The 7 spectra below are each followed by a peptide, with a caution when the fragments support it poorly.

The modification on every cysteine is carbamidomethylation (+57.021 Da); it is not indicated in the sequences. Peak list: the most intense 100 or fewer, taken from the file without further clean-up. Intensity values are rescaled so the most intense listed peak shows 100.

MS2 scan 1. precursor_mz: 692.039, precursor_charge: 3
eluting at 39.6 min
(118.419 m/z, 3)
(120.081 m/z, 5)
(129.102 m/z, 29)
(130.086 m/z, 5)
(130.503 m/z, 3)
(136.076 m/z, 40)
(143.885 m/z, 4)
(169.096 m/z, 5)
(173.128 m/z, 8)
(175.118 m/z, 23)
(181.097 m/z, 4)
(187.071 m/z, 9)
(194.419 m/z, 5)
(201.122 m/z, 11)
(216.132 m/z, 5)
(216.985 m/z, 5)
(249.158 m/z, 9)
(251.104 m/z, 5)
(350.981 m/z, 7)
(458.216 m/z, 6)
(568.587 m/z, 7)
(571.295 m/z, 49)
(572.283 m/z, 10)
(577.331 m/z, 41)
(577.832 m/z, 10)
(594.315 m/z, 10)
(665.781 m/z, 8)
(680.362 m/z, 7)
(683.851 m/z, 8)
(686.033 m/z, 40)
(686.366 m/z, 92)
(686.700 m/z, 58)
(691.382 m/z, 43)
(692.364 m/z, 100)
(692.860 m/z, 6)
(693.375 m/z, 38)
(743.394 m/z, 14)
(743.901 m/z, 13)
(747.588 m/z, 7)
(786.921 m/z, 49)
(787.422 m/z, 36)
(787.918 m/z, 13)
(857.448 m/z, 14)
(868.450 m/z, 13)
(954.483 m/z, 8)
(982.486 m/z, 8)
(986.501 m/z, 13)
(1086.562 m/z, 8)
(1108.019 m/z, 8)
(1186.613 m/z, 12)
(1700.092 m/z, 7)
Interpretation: QPLYSSIVTVEASKPNGQR - high, 90%
Explained intensity: 54%; Backbone bonds with an ion: 8 of 18; Protein's organism: Homo sapiens
Interpreted peaks: 175.12 -> y1 +R, 571.30 -> y5, 857.45 -> y8 +ASK, 986.50 -> y9 +E, 1186.61 -> y11 +TV, 743.39 -> y14²⁺ +SIV, 786.92 -> y15²⁺ +S, 868.45 -> y16²⁺ +Y, 686.03 -> precursor-H2O³⁺, 686.37 -> precursor-NH3³⁺, 173.13 -> SI-CO internal, 201.12 -> SI internal, 216.13 -> SK internal, 251.10 -> YS internal, 136.08 -> Y immonium, 686.70 -> precursor-NH3³⁺ iso1, 743.90 -> y14²⁺ iso1, 787.42 -> y15²⁺ iso1, 787.92 -> y15²⁺ iso2

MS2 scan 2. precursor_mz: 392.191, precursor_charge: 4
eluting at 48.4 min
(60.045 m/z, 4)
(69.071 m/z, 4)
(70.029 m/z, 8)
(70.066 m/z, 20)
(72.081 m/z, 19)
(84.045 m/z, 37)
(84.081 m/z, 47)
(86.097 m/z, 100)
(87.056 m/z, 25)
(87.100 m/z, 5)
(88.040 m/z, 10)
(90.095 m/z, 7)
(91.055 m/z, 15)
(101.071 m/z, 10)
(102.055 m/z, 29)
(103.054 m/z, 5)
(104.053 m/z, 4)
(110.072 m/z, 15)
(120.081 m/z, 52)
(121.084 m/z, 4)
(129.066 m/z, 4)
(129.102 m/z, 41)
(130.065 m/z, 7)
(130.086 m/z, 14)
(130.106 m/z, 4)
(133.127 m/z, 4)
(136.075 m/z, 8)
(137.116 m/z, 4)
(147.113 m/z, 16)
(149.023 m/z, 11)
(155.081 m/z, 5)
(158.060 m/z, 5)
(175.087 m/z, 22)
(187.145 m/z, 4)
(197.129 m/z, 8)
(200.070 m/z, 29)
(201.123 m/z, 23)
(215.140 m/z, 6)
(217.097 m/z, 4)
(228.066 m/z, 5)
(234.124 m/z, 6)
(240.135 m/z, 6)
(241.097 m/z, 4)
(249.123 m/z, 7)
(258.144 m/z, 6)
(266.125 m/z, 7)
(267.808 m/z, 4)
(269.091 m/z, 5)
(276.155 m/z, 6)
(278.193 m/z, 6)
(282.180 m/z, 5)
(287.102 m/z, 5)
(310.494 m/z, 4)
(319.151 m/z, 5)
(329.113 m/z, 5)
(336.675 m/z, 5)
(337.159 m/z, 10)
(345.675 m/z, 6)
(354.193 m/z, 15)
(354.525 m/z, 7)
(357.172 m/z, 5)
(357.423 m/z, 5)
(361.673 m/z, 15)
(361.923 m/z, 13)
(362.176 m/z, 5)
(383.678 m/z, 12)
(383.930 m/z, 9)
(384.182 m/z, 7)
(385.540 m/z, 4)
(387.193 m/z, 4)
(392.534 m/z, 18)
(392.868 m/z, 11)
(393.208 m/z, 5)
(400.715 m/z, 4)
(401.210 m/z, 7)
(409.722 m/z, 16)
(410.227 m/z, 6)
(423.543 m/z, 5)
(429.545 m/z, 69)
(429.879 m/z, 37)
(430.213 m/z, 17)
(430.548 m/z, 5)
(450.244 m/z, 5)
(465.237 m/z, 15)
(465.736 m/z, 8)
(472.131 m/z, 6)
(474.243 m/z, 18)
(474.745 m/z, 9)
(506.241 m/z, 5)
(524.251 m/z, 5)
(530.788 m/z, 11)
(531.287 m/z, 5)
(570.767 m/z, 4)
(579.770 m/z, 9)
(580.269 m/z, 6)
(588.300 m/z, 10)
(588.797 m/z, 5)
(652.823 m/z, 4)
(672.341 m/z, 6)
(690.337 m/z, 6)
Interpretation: NFEDLEKEREEK - very high, 99%
Explained intensity: 48%; Backbone bonds with an ion: 8 of 11; Protein's organism: Homo sapiens
Interpreted peaks: 147.11 -> y1 +K, 276.16 -> y2 +E, 690.34 -> y5 +ERE, 345.68 -> y5²⁺, 409.72 -> y6²⁺ +K, 474.24 -> y7²⁺ +E, 530.79 -> y8²⁺ +L, 354.19 -> y8³⁺, 588.30 -> y9²⁺ +D, 652.82 -> y10²⁺ +E, 129.10 -> y1-H2O, 130.09 -> y1-NH3, 258.14 -> y2-H2O, 337.16 -> y5-NH3²⁺, 400.72 -> y6-H2O²⁺, 401.21 -> y6-NH3²⁺, 465.24 -> y7-H2O²⁺, 87.06 -> a1, 234.12 -> a2, 84.05 -> E-H2O immonium, 84.08 -> K-NH3 immonium, 86.10 -> L/I immonium, 88.04 -> D immonium, 102.06 -> E immonium, 120.08 -> F immonium, 87.10 -> L/I immonium iso1, 121.08 -> F immonium iso1, 130.11 -> y1-H2O iso1, 354.53 -> y8³⁺ iso1, 410.23 -> y6²⁺ iso1, 465.74 -> y7-H2O²⁺ iso1, 474.75 -> y7²⁺ iso1, 531.29 -> y8²⁺ iso1, 588.80 -> y9²⁺ iso1

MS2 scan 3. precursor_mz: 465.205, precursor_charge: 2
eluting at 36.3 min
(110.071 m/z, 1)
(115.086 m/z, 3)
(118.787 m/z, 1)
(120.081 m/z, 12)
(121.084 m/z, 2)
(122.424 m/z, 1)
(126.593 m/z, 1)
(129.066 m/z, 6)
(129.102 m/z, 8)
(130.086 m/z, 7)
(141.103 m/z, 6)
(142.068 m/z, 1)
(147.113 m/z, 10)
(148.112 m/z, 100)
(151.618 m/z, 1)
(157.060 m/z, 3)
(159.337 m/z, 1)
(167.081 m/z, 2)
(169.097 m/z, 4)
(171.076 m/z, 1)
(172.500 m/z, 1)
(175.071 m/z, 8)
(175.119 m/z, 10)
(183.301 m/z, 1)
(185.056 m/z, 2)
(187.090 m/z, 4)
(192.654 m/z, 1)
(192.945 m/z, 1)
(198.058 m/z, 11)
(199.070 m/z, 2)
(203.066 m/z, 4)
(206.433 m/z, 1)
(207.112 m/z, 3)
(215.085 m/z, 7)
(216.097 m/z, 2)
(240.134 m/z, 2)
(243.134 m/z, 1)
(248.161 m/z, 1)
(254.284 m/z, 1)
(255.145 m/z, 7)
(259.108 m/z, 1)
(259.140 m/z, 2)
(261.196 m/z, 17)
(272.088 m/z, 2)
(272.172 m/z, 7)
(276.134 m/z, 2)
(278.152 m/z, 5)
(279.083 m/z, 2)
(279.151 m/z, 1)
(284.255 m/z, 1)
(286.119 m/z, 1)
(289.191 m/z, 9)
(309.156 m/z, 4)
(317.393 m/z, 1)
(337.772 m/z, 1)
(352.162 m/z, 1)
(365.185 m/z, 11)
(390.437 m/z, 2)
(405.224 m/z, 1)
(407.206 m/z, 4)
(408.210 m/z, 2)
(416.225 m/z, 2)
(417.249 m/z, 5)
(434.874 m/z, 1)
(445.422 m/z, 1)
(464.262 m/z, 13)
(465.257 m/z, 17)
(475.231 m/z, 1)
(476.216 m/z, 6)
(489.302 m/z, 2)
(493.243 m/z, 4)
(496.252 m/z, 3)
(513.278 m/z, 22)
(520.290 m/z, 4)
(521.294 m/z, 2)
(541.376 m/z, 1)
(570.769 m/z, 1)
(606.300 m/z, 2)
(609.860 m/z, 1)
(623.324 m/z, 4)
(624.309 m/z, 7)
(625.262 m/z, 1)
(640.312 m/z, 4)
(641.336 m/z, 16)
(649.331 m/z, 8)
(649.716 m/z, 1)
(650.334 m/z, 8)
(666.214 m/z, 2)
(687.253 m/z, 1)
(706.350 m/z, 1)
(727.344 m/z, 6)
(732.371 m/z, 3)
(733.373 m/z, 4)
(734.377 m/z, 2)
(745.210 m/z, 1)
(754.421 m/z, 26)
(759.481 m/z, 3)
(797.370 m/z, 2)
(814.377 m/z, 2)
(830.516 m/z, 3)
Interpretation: N[+0.9840]SSFQSMK - very high, 99%
Explained intensity: 18%; Backbone bonds with an ion: 7 of 7; Protein's organism: Homo sapiens
Interpreted peaks: 147.11 -> y1 +K, 278.15 -> y2 +M, 365.19 -> y3 +S, 493.24 -> y4 +Q, 640.31 -> y5 +F, 727.34 -> y6 +S, 814.38 -> y7 +S, 203.07 -> b2 +N[+0.9840]S, 129.10 -> y1-H2O, 130.09 -> y1-NH3, 475.23 -> y4-H2O, 476.22 -> y4-NH3, 185.06 -> b2-H2O, 272.09 -> b3-H2O, 175.07 -> a2, 120.08 -> F immonium, 121.08 -> F immonium iso1

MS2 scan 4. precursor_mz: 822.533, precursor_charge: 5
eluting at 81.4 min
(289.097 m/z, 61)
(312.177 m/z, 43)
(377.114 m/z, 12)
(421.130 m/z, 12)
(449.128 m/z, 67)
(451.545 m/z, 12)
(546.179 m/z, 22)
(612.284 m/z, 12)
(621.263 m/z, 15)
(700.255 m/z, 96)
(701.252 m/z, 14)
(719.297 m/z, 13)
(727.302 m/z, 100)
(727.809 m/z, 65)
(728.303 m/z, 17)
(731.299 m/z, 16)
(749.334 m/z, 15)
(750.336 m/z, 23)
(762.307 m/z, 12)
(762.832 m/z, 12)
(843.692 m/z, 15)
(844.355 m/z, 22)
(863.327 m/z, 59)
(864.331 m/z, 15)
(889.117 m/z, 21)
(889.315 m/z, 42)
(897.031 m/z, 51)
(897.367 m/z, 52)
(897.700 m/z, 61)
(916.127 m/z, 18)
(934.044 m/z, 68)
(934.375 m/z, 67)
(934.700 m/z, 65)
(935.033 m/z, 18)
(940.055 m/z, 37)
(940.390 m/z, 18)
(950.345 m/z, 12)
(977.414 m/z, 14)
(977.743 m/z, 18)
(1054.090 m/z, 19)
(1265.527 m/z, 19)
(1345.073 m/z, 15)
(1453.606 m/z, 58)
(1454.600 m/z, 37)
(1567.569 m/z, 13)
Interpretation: CGACPPGYSGN[+0.9840]GIQCTDVDECKEVPDACFNHNGEHR - moderate, 80% or CGACPPGYSGNGIQ[+0.9840]CTDVDECKEVPDACFNHNGEHR - very low, 10%
Positional isomers that this scan does not fully resolve.
Protein's organism: Homo sapiens
Interpreted peaks (first sequence): 312.18 -> y2 +HR, 612.28 -> y5 +NGE, 749.33 -> y6 +H, 621.26 -> y10²⁺, 1453.61 -> y12 +PD, 727.30 -> y12²⁺, 843.69 -> y21³⁺, 897.03 -> y22³⁺ +C, 977.41 -> y24³⁺ +IQ, 289.10 -> b3 +CGA, 449.13 -> b4 +C, 546.18 -> b5 +P, 700.26 -> b7 +PG, 863.33 -> b8 +Y, 950.35 -> b9 +S, 421.13 -> a4, 377.11 -> CTD internal, 701.25 -> b7 iso1, 727.81 -> y12²⁺ iso1, 864.33 -> b8 iso1, 897.37 -> y22³⁺ iso1, 897.70 -> y22³⁺ iso2, 977.74 -> y24³⁺ iso1, 1454.60 -> y12 iso1

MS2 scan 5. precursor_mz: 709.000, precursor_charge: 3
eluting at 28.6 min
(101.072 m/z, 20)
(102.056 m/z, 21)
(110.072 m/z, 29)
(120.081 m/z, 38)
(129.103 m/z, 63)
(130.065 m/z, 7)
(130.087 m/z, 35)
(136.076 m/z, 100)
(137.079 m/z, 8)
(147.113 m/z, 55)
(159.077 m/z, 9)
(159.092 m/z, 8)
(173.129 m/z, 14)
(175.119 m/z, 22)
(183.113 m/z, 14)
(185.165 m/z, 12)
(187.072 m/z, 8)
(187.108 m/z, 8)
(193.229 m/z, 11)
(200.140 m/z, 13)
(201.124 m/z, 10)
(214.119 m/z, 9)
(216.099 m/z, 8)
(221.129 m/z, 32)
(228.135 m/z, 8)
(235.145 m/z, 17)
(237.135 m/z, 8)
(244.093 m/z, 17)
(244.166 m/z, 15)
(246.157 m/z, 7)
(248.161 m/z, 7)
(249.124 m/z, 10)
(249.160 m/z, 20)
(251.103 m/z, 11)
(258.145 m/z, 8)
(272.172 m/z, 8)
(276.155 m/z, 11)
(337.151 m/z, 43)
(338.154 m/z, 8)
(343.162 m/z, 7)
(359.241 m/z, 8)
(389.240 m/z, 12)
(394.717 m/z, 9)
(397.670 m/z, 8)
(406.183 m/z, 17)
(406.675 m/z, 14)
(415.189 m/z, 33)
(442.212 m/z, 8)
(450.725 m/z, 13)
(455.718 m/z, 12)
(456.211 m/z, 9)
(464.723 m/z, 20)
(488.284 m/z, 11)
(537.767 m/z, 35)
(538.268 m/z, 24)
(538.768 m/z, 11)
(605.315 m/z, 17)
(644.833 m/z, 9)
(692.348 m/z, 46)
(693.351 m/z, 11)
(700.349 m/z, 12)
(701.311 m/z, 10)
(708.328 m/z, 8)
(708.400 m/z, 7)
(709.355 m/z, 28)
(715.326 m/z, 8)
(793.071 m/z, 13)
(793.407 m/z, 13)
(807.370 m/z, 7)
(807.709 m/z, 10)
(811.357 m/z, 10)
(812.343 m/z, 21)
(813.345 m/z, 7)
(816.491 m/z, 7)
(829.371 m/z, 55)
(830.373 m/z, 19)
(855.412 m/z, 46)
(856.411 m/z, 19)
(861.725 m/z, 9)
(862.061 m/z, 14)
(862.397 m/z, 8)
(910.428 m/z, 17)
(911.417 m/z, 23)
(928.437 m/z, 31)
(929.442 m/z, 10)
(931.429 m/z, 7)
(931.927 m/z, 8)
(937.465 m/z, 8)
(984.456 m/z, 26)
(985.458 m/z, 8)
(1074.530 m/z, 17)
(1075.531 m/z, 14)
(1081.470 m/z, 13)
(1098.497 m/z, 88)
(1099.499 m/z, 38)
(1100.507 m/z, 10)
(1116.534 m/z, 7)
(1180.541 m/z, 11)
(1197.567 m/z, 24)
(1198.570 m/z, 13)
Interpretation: QVKDN[+0.9840]ENVVNEYSSELEK - moderate, 75% or QVKDNEN[+0.9840]VVNEYSSELEK - very low, 5%
Positional isomers that this scan does not fully resolve.
Protein's organism: Homo sapiens
Interpreted peaks (first sequence): 147.11 -> y1 +K, 276.16 -> y2 +E, 389.24 -> y3 +L, 605.32 -> y5 +SE, 692.35 -> y6 +S, 855.41 -> y7 +Y, 984.46 -> y8 +E, 1098.50 -> y9 +N, 1197.57 -> y10 +V, 228.14 -> b2 +QV, 715.33 -> b6, 829.37 -> b7 +N, 415.19 -> b7²⁺, 928.44 -> b8 +V, 464.72 -> b8²⁺, 129.10 -> y1-H2O, 130.09 -> y1-NH3, 258.15 -> y2-H2O, 1081.47 -> y9-NH3, 1180.54 -> y10-NH3, 811.36 -> b7-H2O, 812.34 -> b7-NH3, 406.18 -> b7-H2O²⁺, 406.68 -> b7-NH3²⁺, 910.43 -> b8-H2O, 911.42 -> b8-NH3, 455.72 -> b8-H2O²⁺, 456.21 -> b8-NH3²⁺, 101.07 -> a1, 200.14 -> a2, 214.12 -> NV internal, 216.10 -> EN-CO internal, 244.09 -> EN internal, 251.10 -> YS internal, 343.16 -> ENV internal, 102.06 -> E immonium, 136.08 -> Y immonium, 137.08 -> Y immonium iso1, 693.35 -> y6 iso1, 813.35 -> b7-NH3 iso1, 830.37 -> b7 iso1, 856.41 -> y7 iso1, 929.44 -> b8 iso1, 985.46 -> y8 iso1, 1099.50 -> y9 iso1, 1100.51 -> y9 iso2, 1198.57 -> y10 iso1

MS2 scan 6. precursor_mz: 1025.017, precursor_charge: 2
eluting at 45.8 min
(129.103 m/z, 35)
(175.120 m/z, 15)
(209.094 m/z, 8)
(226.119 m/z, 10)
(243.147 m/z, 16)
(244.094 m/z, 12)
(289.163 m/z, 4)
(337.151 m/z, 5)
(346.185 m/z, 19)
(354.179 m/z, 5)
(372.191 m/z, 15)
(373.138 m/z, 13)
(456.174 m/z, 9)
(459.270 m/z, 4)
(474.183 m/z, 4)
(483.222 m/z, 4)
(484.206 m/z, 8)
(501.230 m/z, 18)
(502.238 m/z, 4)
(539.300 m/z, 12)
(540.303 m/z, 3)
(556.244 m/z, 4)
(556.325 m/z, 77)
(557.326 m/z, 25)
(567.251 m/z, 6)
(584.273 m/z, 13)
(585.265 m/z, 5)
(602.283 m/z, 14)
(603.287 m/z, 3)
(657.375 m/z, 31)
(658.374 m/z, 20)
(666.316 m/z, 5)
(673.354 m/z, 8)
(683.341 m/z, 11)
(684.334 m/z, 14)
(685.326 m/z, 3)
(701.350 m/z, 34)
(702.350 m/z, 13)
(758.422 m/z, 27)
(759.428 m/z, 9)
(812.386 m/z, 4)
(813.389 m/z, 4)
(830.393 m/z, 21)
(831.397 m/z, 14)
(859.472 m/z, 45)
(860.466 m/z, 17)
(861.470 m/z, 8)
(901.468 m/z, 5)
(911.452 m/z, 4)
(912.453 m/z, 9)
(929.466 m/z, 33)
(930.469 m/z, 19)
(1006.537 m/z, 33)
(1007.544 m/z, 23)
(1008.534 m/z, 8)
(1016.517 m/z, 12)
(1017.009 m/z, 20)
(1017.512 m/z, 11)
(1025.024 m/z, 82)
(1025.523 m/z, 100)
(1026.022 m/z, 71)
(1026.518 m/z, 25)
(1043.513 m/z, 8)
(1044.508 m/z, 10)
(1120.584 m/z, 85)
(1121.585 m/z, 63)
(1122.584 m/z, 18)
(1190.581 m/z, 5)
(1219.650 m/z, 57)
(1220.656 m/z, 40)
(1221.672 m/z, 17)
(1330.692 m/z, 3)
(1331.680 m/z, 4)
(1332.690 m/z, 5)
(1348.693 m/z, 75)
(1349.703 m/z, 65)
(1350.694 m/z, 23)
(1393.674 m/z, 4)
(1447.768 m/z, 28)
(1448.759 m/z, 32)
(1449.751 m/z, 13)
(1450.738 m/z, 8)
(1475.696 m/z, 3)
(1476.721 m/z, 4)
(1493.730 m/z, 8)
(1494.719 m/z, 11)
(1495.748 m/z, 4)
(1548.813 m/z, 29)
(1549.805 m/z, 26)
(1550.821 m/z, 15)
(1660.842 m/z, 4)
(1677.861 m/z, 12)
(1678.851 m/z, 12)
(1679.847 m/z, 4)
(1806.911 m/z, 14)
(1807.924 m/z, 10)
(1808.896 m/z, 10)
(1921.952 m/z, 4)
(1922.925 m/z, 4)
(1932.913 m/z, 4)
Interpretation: KNEETVEVNFTTTPLGNR - very high, 99%
Explained intensity: 84%; Backbone bonds with an ion: 16 of 17; Protein's organism: Homo sapiens
Interpreted peaks: 175.12 -> y1 +R, 289.16 -> y2 +N, 346.19 -> y3 +G, 459.27 -> y4 +L, 556.33 -> y5 +P, 657.38 -> y6 +T, 758.42 -> y7 +T, 859.47 -> y8 +T, 1006.54 -> y9 +F, 1120.58 -> y10 +N, 1219.65 -> y11 +V, 1348.69 -> y12 +E, 1447.77 -> y13 +V, 1548.81 -> y14 +T, 1677.86 -> y15 +E, 1806.91 -> y16 +E, 243.15 -> b2 +KN, 372.19 -> b3 +E, 501.23 -> b4 +E, 602.28 -> b5 +T, 701.35 -> b6 +V, 830.39 -> b7 +E, 929.47 -> b8 +V, 1043.51 -> b9 +N, 1190.58 -> b10 +F, 1493.73 -> b13 +TTT, 539.30 -> y5-NH3, 1330.69 -> y12-H2O, 1331.68 -> y12-NH3, 1660.84 -> y15-NH3, 226.12 -> b2-NH3, 354.18 -> b3-H2O, 483.22 -> b4-H2O, 484.21 -> b4-NH3, 584.27 -> b5-H2O, 683.34 -> b6-H2O, 684.33 -> b6-NH3, 812.39 -> b7-H2O, 911.45 -> b8-H2O, 673.35 -> a6, 901.47 -> a8, 1016.52 -> precursor-NH3²⁺, 1025.02 -> precursor²⁺, 244.09 -> NE internal, 373.14 -> NEE internal, 502.24 -> b4 iso1, 540.30 -> y5-NH3 iso1, 557.33 -> y5 iso1, 603.29 -> b5 iso1, 658.37 -> y6 iso1, 702.35 -> b6 iso1, 759.43 -> y7 iso1, 813.39 -> b7-H2O iso1, 831.40 -> b7 iso1, 930.47 -> b8 iso1, 1007.54 -> y9 iso1, 1025.52 -> precursor²⁺ iso1, 1026.02 -> precursor²⁺ iso2, 1026.52 -> precursor²⁺ iso3, 1044.51 -> b9 iso1, 1121.59 -> y10 iso1, 1122.58 -> y10 iso2, 1220.66 -> y11 iso1, 1332.69 -> y12-NH3 iso1, 1349.70 -> y12 iso1, 1549.81 -> y14 iso1, 1550.82 -> y14 iso2, 1678.85 -> y15 iso1, 1679.85 -> y15 iso2, 1807.92 -> y16 iso1

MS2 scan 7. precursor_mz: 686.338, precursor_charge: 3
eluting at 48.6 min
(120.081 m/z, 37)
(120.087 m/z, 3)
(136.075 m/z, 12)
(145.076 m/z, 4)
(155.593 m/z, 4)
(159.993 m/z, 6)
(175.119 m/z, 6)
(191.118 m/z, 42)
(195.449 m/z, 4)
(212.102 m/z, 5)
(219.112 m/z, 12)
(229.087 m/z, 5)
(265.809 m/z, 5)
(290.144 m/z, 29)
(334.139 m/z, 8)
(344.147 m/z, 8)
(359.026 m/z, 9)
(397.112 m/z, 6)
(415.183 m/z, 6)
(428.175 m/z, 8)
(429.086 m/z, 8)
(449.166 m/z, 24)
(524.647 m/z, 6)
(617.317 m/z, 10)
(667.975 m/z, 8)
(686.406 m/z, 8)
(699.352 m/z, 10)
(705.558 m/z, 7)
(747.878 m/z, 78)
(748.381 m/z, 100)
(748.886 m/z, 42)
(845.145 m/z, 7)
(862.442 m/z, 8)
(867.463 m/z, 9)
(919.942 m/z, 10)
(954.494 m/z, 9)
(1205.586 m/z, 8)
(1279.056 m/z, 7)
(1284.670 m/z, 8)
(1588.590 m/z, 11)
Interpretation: AFDDIPNSELSHLIVDDR picked at isotope +1 - high, 90%
Explained intensity: 73%; Backbone bonds with an ion: 10 of 17; Protein's organism: Homo sapiens
Interpreted peaks: 175.12 -> y1 +R, 290.14 -> y2 +D, 617.32 -> y5 +IVD, 867.46 -> y7 +HL, 954.49 -> y8 +S, 699.35 -> y12²⁺, 747.88 -> y13²⁺ +P, 219.11 -> b2 +AF, 334.14 -> b3 +D, 449.17 -> b4 +D, 191.12 -> a2, 212.10 -> PN internal, 344.15 -> DDI internal, 428.18 -> PNSE internal, 120.08 -> F immonium, 748.38 -> y13²⁺ iso1, 748.89 -> y13²⁺ iso2

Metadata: The sample was obtained from Homo sapiens. Digestion was done with trypsin. The data were collected using HCD fragmentation.